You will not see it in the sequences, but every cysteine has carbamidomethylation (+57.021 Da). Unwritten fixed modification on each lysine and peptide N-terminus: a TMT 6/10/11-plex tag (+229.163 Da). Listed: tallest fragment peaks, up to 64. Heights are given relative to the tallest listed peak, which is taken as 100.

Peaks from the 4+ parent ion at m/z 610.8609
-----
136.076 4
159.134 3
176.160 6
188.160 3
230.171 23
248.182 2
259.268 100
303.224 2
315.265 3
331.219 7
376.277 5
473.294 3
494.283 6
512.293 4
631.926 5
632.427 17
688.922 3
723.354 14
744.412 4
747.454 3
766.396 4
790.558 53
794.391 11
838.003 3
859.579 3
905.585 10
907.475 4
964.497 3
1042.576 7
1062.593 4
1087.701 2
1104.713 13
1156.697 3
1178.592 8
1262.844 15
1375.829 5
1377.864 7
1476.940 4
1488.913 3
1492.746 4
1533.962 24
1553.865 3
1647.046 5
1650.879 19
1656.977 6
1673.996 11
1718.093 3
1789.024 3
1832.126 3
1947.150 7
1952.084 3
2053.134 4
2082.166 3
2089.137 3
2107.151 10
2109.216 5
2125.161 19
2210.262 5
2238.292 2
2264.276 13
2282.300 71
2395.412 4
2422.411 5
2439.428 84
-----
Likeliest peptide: TYNN(deam)AIGVDKN(deam)GKK 55%; alternatively TYN(deam)NAIGVDKN(deam)GKK 45%
The peaks do not settle the modification site.
Source protein: Alkaline phosphatase 4 (phoA, P19406) | Protein positions: 121-134 | Species: Bacillus subtilis | Precursor neutral mass: 2439.414 Da
Ions assigned, taking the likeliest candidate:
-----
136.076 4 = Y immonium
159.134 3 = n/a
176.160 6 = n/a
188.160 3 = n/a
230.171 23 = tag ion
248.182 2 = n/a
259.268 100 = n/a
303.224 2 = a1+
315.265 3 = n/a
331.219 7 = b1+
376.277 5 = y1+
473.294 3 = n/a
494.283 6 = b2+
512.293 4 = n/a
631.926 5 = y5++
632.427 17 = n/a
688.922 3 = n/a
723.354 14 = b4+
744.412 4 = n/a
747.454 3 = n/a
766.396 4 = a5+
790.558 53 = y3+
794.391 11 = b5+
838.003 3 = n/a
859.579 3 = n/a
905.585 10 = y4+
907.475 4 = b6+
964.497 3 = b7+
1042.576 7 = n/a
1062.593 4 = n/a
1087.701 2 = n/a
1104.713 13 = n/a
1156.697 3 = n/a
1178.592 8 = b9+
1262.844 15 = y5+
1375.829 5 = n/a
1377.864 7 = y6+
1476.940 4 = y7+
1488.913 3 = n/a
1492.746 4 = n/a
1533.962 24 = y8+
1553.865 3 = n/a
1647.046 5 = y9+
1650.879 19 = b11+
1656.977 6 = n/a
1673.996 11 = n/a
1718.093 3 = y10+
1789.024 3 = n/a
1832.126 3 = n/a
1947.150 7 = y12+
1952.084 3 = n/a
2053.134 4 = n/a
2082.166 3 = n/a
2089.137 3 = n/a
2107.151 10 = n/a
2109.216 5 = n/a
2125.161 19 = n/a
2210.262 5 = n/a
2238.292 2 = n/a
2264.276 13 = n/a
2282.300 71 = n/a
2395.412 4 = n/a
2422.411 5 = n/a
2439.428 84 = n/a
-----

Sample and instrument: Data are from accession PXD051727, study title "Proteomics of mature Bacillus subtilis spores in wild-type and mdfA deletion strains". Organism of origin: Bacillus subtilis PY79. Experimental condition: strain: PY79; material: mature spores; extract: high pH reversed-phase peptide fraction; fraction: 4. The proteins were cleaved with trypsin. The instrument was Orbitrap Fusion.